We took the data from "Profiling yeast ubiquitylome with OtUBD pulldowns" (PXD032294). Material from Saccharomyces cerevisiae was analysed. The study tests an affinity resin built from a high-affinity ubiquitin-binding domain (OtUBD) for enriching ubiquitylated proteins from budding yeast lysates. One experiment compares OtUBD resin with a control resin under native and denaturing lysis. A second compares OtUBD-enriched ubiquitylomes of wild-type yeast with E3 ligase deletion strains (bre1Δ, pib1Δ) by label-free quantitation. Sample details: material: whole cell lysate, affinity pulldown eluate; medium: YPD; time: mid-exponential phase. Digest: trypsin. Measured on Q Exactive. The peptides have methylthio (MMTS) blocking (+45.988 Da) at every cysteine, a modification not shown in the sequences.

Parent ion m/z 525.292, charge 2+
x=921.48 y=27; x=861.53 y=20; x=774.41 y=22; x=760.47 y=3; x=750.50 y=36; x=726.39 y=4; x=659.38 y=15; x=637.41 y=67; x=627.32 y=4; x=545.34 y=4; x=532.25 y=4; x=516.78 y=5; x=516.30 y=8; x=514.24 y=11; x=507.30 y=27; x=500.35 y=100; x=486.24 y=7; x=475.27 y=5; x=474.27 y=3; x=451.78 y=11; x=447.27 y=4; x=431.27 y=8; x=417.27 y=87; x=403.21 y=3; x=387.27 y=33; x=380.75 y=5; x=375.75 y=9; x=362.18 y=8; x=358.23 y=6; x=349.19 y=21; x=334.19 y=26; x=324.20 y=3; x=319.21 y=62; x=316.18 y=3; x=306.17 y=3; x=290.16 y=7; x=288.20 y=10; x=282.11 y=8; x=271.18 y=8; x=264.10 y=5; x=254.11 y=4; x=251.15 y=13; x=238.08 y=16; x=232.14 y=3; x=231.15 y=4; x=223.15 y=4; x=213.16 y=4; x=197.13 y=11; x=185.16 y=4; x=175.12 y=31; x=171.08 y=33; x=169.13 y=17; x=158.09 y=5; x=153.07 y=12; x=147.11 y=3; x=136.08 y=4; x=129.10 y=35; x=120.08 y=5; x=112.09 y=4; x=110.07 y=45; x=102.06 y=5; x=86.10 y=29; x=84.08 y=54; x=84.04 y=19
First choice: KFDNSLIGR [0.90]
Mods: none | Share of listed intensity explained: 19% | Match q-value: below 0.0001 | Order not fixed by the main ion series: S5-I7
Assigned peaks: 84.08 is immonium K-NH3; 86.10 is immonium L/I; 112.09 is immonium R-NH3; 120.08 is immonium F; 158.09 is y1-NH3; 175.12 is y1; 232.14 is y2; 545.34 is y5; 659.38 is y6; 774.41 is y7; 921.48 is y8